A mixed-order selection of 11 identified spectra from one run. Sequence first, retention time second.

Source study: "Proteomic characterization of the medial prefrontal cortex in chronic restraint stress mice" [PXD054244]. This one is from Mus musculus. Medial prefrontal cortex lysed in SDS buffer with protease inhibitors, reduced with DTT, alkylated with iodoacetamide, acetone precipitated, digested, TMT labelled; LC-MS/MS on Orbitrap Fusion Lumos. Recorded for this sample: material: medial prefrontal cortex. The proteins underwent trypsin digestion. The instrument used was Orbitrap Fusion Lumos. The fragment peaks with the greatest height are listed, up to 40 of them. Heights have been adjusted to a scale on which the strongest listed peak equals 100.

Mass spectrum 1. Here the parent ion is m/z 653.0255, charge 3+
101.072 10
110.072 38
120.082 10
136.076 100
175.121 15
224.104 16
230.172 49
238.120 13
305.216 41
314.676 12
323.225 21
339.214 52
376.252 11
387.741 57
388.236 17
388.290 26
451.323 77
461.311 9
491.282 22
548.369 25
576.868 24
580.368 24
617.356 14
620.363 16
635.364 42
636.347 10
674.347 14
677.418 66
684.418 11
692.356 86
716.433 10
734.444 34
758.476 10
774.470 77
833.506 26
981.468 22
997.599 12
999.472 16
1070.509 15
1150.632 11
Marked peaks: 451.32 y1, 580.37 y2, 677.42 y3, 339.21 y3++, 774.47 y4, 387.74 y4++, 376.25 b1, 491.28 b2, 692.36 b5, 999.47 b8, 1070.51 b9, 674.35 b5-H2O, 981.47 b8-H2O, 136.08 imm(Y), 305.22 intact tag
Candidate sequences: {"(+304.21)-ADGSGYGSALPPEK(+304.21)": "99%"}
Recorded at 31.1 min

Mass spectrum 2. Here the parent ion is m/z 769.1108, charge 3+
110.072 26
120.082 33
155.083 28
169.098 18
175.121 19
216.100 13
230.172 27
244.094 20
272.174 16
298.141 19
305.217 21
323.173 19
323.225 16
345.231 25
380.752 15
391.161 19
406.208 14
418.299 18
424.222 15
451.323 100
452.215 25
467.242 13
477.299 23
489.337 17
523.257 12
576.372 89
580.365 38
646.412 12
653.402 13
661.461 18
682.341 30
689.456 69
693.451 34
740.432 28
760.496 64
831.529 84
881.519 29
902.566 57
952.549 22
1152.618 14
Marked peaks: 451.32 y1, 580.37 y2, 693.45 y3, 881.52 y5, 952.55 y6, 1152.62 y8, 477.30 b2, 576.37 b3, 689.46 b4, 760.50 b5, 831.53 b6, 902.57 b7, 661.46 a4, 155.08 internal-PG, 169.10 internal-AP, 298.14 internal-PAE, 323.17 internal-APGP, 452.22 internal-PGPAE, 523.26 internal-PGPAEA, 305.22 intact tag
Candidate sequences: {"(+304.21)-TAVLAAAPGPAEAGMLEK(+304.21)": "99%"}
Recorded at 43.5 min

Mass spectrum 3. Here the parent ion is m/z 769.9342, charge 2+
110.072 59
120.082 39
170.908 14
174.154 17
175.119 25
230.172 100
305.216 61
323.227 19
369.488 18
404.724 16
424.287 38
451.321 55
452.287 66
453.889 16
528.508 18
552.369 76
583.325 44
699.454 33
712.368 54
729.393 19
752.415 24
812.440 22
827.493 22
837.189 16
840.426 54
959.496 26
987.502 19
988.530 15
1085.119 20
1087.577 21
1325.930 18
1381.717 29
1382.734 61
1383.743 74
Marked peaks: 451.32 y1, 552.37 y2, 827.49 y4, 1087.58 y6, 452.29 b1, 583.33 b2, 712.37 b3, 840.43 b4, 987.50 b5, 424.29 a1, 959.50 a5, 120.08 imm(F), 305.22 intact tag
Candidate sequences: {"(+304.21)-FMEQFTK(+304.21)": "99%"}
Recorded at 44.5 min

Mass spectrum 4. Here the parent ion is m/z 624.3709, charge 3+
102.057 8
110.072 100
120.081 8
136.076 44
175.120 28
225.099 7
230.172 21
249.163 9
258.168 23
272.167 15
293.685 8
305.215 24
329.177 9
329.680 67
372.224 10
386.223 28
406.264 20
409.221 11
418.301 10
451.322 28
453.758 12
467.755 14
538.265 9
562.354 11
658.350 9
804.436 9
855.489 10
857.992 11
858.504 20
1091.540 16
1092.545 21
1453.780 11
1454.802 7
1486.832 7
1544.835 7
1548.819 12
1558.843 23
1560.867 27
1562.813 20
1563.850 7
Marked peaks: 175.12 y1, 409.22 y3, 538.27 y4, 418.30 b1, 562.35 b3, 102.06 imm(E), 136.08 imm(Y), 305.22 intact tag
Candidate sequences: {"(+304.21)-LSGPLK(+304.21)EEYAR": "99%"}
Recorded at 32.1 min

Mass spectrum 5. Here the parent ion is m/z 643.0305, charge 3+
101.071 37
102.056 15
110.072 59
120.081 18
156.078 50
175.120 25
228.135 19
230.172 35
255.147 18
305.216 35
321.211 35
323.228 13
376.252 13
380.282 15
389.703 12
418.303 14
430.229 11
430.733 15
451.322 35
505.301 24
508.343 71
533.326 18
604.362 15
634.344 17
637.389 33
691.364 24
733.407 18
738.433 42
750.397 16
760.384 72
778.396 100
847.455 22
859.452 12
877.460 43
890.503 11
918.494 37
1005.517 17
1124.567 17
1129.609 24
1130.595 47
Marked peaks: 451.32 y1, 508.34 y2, 637.39 y3, 738.43 y4, 376.25 b1, 505.30 b2, 634.34 b3, 691.36 b4, 778.40 b5, 877.46 b6, 1005.52 b7, 760.38 b5-H2O, 859.45 b6-H2O, 750.40 a5, 228.14 internal-VQ, 101.07 imm(Q), 102.06 imm(E), 305.22 intact tag
Candidate sequences: {"(+304.21)-AEEGSVQAITEGK(+304.21)": "99%"}
Recorded at 34.0 min

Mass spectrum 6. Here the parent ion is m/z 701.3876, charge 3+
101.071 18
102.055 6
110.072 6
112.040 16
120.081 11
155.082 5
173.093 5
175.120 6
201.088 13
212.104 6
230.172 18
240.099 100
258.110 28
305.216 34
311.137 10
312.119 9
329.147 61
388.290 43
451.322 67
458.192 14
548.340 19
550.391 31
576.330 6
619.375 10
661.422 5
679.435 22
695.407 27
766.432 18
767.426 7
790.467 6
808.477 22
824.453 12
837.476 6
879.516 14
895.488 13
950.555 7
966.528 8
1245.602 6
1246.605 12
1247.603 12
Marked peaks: 451.32 y1, 550.39 y2, 679.44 y3, 808.48 y4, 879.52 y5, 950.56 y6, 258.11 b2, 329.15 b3, 458.19 b4, 661.42 y3-H2O, 790.47 y4-H2O, 240.10 b2-H2O, 311.14 b3-H2O, 312.12 b3-NH3, 102.06 a1, 173.09 internal-AE-CO, 201.09 internal-AE, 548.34 internal-DK(+304.21), 619.38 internal-DK(+304.21)A, 695.41 internal-FDK(+304.21), 824.45 internal-EFDK(+304.21), 101.07 imm(Q), 120.08 imm(F), 305.22 intact tag
Candidate sequences: {"(+42.01)-SQAEFDK(+304.21)AAEEVK(+304.21)": "90%"}
Recorded at 39.8 min

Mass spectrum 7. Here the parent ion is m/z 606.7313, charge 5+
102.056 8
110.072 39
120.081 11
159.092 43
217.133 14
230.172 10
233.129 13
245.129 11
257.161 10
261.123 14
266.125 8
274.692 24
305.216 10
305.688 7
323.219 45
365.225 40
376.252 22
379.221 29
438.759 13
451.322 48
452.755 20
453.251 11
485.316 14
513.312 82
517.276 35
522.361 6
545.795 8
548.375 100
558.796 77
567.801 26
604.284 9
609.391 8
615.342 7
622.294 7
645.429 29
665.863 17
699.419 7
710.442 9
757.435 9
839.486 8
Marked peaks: 451.32 y1, 548.38 y2, 274.69 y2++, 645.43 y3, 323.22 y3++, 376.25 b1, 513.31 b2, 257.16 b2++, 305.69 b3++, 757.44 b4, 379.22 b4++, 452.76 b5++, 517.28 b6++, 567.80 b7++, 365.23 y4-NH3++, 558.80 b7-H2O++, 615.34 b8-H2O++, 665.86 b9-H2O++, 485.32 a2, 217.13 internal-PF-CO, 245.13 internal-PF, 266.13 internal-HQ, 622.29 internal-PFFET, 102.06 imm(E), 110.07 imm(H), 120.08 imm(F), 159.09 imm(W), 305.22 intact tag
Candidate sequences: {"(+304.21)-AHPFFETITWENLHQQTPPK(+304.21)": "99%"}
Recorded at 43.4 min

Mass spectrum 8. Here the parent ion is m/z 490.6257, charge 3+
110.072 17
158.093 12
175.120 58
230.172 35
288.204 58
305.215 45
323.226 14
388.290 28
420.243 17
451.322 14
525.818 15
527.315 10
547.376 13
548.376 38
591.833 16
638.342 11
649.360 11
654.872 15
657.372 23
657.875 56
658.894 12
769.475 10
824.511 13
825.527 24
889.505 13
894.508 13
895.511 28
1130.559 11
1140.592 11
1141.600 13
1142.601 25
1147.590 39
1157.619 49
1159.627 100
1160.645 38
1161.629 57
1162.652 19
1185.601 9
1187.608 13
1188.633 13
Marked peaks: 175.12 y1, 288.20 y2, 525.82 y6++, 420.24 b1, 527.32 b4++, 591.83 b5++, 158.09 y1-NH3, 305.22 intact tag
Candidate sequences: {"(+304.21)-DSNK(+304.21)EIR": "98%"}
Recorded at 20.6 min

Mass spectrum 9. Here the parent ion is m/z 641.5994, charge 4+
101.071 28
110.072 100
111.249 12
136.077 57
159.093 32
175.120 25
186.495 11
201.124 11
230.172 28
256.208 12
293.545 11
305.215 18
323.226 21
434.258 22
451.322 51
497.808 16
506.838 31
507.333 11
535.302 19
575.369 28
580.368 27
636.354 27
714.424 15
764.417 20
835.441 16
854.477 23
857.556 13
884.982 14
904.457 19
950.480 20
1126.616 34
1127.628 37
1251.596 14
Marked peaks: 451.32 y1, 580.37 y2, 506.84 y3++, 575.37 y4++, 714.42 y6++, 434.26 b1, 535.30 b2, 636.35 b3, 764.42 b4, 950.48 b6, 1251.60 b8, 101.07 imm(Q), 110.07 imm(H), 136.08 imm(Y), 159.09 imm(W), 305.22 intact tag
Candidate sequences: {"(+304.21)-ETTQEGWDYHK(+304.21)EK(+304.21)": "99%"}
Recorded at 26.8 min

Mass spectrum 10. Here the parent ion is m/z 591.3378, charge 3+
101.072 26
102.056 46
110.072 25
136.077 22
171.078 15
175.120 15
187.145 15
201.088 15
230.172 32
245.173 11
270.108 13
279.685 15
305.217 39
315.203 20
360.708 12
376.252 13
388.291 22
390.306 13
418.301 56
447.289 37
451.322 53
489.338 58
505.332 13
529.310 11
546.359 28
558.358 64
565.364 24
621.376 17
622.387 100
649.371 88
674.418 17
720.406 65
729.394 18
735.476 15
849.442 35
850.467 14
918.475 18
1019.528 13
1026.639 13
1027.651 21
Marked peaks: 451.32 y1, 565.36 y2, 622.39 y3, 735.48 y4, 418.30 b1, 489.34 b2, 649.37 b3, 720.41 b4, 918.48 b6-H2O, 1019.53 b7-H2O, 390.31 a1, 621.38 a3, 201.09 internal-AE, 102.06 imm(E), 305.22 intact tag
Candidate sequences: {"(+304.21)-LAC(+57.02)AESTLGNK(+304.21)": "99%"}
Likely also present: (+304.21)-AAVQQLQAEGLSPR [z=3] - 175.12 y1, 447.29 b2, 529.31 y5, 546.36 b3, 674.42 b4, 729.39 y7
Recorded at 36.0 min

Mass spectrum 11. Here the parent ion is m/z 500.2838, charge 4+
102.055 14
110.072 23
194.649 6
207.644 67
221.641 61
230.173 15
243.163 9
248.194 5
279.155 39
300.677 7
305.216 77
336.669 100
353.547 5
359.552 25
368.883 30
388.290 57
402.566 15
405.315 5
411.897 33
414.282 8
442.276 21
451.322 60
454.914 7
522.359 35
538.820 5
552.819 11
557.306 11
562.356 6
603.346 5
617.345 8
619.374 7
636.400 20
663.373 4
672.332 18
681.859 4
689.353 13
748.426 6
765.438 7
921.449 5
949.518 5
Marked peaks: 451.32 y1, 522.36 y2, 636.40 y3, 765.44 y4, 442.28 b1, 221.64 b1++, 557.31 b2, 279.16 b2++, 672.33 b3, 336.67 b3++, 552.82 b4++, 368.88 b4+++, 617.35 b5++, 411.90 b5+++, 681.86 b6++, 454.91 b6+++, 619.37 y3-NH3, 748.43 y4-NH3, 414.28 a1, 562.36 internal-K(+304.21)E, 102.06 imm(E), 110.07 imm(H), 305.22 intact tag
Candidate sequences: {"(+304.21)-HDDK(+304.21)EENAK(+304.21)": "99%"}
Recorded at 19.5 min